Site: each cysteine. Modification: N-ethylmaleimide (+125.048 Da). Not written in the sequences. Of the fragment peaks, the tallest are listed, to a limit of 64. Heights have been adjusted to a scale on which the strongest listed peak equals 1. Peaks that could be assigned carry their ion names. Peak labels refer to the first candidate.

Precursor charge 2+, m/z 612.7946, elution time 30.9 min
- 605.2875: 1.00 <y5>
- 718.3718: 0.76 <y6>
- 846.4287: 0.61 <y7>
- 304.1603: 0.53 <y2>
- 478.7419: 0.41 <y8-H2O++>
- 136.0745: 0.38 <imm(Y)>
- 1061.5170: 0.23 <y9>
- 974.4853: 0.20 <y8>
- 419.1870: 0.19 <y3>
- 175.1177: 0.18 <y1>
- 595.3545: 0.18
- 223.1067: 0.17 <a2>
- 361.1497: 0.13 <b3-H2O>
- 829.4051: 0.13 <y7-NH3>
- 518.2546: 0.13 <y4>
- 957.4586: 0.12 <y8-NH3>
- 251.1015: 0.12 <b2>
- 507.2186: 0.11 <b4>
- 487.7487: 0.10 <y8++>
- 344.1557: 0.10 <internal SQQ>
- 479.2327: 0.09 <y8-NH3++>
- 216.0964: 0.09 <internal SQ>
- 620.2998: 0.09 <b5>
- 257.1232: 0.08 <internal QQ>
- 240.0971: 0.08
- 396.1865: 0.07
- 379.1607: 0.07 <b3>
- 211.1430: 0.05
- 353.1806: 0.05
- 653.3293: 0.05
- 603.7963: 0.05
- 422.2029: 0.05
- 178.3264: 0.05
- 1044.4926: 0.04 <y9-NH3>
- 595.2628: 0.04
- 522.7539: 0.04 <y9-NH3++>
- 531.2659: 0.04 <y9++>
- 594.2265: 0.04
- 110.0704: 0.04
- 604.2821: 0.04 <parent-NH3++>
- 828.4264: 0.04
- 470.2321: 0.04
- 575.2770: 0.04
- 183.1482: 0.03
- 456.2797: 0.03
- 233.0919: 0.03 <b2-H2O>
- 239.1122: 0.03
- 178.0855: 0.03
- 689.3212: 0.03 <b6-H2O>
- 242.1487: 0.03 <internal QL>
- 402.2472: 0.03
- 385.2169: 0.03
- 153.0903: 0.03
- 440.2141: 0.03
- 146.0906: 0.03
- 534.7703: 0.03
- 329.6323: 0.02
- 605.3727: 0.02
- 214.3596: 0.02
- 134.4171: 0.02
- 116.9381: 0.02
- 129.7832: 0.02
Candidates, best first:
#1 YSQQLSVDER	99%
Theoretical neutral mass: 1223.5782 Da; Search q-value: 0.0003; Stretches of unproven order: none

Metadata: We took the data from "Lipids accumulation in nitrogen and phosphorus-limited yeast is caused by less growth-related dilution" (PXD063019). Species listed for the study: Yarrowia lipolytica and Rhodotorula toruloides. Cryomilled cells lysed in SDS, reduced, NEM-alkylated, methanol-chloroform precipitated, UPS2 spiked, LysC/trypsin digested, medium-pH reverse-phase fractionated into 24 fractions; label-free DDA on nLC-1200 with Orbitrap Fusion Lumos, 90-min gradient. Sample details: strain: IFO0880; material: cells; method: label-free data-dependent acquisition, Orbitrap Fusion Lumos. Peptides were produced with trypsin as the protease. The peptide ions were fragmented by HCD.